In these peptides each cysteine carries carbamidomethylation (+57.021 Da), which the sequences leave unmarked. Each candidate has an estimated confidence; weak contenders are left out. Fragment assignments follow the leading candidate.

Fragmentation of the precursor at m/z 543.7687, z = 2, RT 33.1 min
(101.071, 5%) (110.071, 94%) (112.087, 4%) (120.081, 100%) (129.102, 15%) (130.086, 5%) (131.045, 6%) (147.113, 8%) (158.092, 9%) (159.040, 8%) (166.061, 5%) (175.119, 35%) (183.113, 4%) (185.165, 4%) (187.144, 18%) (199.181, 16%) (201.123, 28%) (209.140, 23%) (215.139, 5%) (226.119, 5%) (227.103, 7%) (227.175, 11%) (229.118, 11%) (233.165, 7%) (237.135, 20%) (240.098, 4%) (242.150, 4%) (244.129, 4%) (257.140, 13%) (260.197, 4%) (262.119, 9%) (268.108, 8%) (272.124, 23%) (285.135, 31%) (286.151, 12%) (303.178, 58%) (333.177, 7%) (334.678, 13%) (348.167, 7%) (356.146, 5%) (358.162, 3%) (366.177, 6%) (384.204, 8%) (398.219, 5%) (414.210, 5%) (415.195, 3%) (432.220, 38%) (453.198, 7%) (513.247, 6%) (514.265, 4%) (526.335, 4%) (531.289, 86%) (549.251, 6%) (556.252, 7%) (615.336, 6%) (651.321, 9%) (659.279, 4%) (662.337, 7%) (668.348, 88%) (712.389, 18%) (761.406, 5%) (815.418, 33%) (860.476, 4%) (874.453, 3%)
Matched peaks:
175.119: y1+ +R
303.178: y2+ +Q
432.220: y3+ +E
531.289: y4+ +V
668.348: y5+ +H
334.678: y5++
815.418: y6+ +F
159.040: b1+ +[+43.0058]-D
272.124: b2+ +L
556.252: b4+ +FH
158.092: y1-NH3+
286.151: y2-NH3+
414.210: y3-H2O+
415.195: y3-NH3+
514.265: y4-NH3+
257.140: y4-H2O++
651.321: y5-NH3+
131.045: a1+
244.129: a2+
201.123: internal VE-CO
209.140: internal HV-CO
229.118: internal VE
237.135: internal HV
285.135: internal FH
348.167: internal HVE-H2O
366.177: internal HVE
384.204: internal FHV
398.219: internal LFH
513.247: internal FHVE
101.071: Imm-Q
110.071: Imm-H
112.087: Imm-R-NH3
120.081: Imm-F
Peptide call: [+43.0058]-DLFHVEQR
Certainty: 99%
Runners-up: none
Modified residues: carbamylation on the N-terminus
Molecular formula: C47H71N15O15
Monoisotopic mass: 1085.5254 Da
Matched intensity: 79%
Bond coverage: 7 of 7
Measured neutral mass: 1085.523 Da

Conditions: Origin (species): Homo sapiens. Enzyme: trypsin. Fragmented using HCD.